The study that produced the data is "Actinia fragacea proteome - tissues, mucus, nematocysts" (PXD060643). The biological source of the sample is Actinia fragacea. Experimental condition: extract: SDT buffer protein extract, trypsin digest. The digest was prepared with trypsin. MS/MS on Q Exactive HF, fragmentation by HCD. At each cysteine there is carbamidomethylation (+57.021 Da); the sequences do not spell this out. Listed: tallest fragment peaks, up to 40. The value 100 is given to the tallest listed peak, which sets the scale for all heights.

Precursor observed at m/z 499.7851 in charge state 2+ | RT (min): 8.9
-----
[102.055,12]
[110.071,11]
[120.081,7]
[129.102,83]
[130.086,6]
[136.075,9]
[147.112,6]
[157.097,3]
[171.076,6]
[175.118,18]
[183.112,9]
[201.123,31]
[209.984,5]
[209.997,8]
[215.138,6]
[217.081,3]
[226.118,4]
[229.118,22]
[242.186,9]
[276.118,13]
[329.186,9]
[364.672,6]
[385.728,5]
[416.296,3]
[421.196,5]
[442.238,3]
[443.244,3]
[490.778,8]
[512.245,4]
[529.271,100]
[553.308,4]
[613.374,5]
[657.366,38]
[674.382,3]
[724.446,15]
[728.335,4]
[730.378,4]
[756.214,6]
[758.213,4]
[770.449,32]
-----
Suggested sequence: EVIKPQER
ID confidence: strong
Other possibilities: nothing close
Modifications: none; Formula: C43H75N13O14; Error: +0.0 ppm; Residues whose order the peaks leave open: E1-V2, P5-E7
Fragment annotation:
* 102.055 = a1
* 175.118 = y1
* 201.123 = a2
* 226.118 = int(PQ)
* 229.118 = b2
* 242.186 = int(IK)
* 329.186 = y5^2
* 385.728 = y6^2
* 490.778 = prec-H2O^2
* 512.245 = y4-NH3
* 529.271 = y4
* 657.366 = y5
* 770.449 = y6